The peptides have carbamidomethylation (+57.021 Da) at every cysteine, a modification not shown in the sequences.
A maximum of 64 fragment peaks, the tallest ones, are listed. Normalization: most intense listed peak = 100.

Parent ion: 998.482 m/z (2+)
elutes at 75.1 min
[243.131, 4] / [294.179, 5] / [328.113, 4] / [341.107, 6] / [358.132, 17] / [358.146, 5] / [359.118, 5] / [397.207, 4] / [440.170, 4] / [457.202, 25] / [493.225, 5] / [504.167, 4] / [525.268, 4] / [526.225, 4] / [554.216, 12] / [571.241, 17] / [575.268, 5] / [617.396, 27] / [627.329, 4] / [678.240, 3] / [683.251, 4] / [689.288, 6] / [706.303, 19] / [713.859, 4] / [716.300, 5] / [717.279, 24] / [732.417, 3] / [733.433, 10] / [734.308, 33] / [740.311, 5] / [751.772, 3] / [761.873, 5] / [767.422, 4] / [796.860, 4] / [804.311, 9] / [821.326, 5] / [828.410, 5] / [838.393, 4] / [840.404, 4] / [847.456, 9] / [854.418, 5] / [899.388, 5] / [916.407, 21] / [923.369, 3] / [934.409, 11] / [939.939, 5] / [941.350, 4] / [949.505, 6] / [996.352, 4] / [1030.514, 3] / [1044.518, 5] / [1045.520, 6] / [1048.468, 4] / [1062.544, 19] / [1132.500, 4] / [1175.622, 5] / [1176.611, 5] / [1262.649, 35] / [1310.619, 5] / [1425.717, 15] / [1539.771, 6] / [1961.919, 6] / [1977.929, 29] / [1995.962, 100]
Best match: NDQVNYSLNTDDPLIFK (99%)
Modified residues: none; Cleavages seen: 11 of 16; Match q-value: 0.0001; Species: Bos taurus; Precursor neutral mass: 1994.949 Da; Order not shown by the fragments: N1-Q3, P13-I15, F16-K17
Fragment ions:
1995.962  parent
1262.649  y11
734.308  b6
617.396  y5
457.202  b4
717.279  b6-NH3
916.407  b8-H2O
1062.544  y9
571.241  b5
358.132  b3
1425.717  y12
554.216  b5-NH3
934.409  b8
847.456  y7
804.311  b7-NH3
341.107  b3-NH3
1539.771  y13
1045.520  y9-NH3
761.873  y13-NH3^2
716.300  b6-H2O
1044.518  y9-H2O
294.179  y2
1175.622  y10
821.326  b7
328.113  int. DDP
1132.500  b10-NH3
440.170  b4-NH3
1048.468  b9
732.417  y6

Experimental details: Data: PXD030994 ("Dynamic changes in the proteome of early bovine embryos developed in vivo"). The sample material stems from Bos taurus. The sample: strain: Holstein (donor dams); material: pooled embryos; setting: developed in vivo; time: blastocyst. The protease used was trypsin. Mass spectrometer used: timsTOF Pro.